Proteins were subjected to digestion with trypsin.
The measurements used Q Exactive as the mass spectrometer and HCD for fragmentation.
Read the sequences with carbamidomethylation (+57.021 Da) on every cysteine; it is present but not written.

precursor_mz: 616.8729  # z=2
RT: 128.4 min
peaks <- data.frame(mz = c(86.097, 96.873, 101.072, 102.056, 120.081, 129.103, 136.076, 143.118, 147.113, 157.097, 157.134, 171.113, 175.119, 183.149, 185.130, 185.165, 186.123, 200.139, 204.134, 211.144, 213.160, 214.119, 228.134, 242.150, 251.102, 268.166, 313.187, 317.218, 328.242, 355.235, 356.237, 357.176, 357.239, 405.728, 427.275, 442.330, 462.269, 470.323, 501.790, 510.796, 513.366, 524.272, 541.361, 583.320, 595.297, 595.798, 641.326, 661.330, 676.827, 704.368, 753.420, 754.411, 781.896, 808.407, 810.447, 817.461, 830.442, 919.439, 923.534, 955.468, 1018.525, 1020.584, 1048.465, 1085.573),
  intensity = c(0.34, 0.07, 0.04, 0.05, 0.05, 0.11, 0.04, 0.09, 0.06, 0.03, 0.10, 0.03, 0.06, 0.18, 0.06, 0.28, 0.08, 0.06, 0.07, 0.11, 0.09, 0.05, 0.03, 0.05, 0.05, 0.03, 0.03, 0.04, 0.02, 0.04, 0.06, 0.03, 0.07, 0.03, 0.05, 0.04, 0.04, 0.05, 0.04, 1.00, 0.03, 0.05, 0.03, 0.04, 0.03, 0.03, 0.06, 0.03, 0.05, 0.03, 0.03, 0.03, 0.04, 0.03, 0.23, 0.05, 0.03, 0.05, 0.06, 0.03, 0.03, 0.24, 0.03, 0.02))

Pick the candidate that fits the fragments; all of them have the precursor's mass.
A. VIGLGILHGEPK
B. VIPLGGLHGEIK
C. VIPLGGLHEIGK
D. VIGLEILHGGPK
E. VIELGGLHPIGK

C, which is VIPLGGLHEIGK.

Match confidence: 0.99
Peak identities: 510.796 y10(2+) | 86.097 immonium L/I | 185.165 a2 | 1020.584 y10 | 810.447 y8 | 183.149 IP-CO internal | 211.144 IP internal | 129.103 y1-H2O | 213.160 b2 | 143.118 LG-CO internal | 186.123 y2-H2O | 204.134 y2 | 923.534 y9 | 147.113 y1 | 102.056 immonium E | 317.218 y3 | 462.269 y9(2+) | 583.320 y5 | 501.790 y10-H2O(2+) | 228.134 LGG internal | 171.113 LG internal | 405.728 y8(2+) | 753.420 y7 | 268.166 PLG internal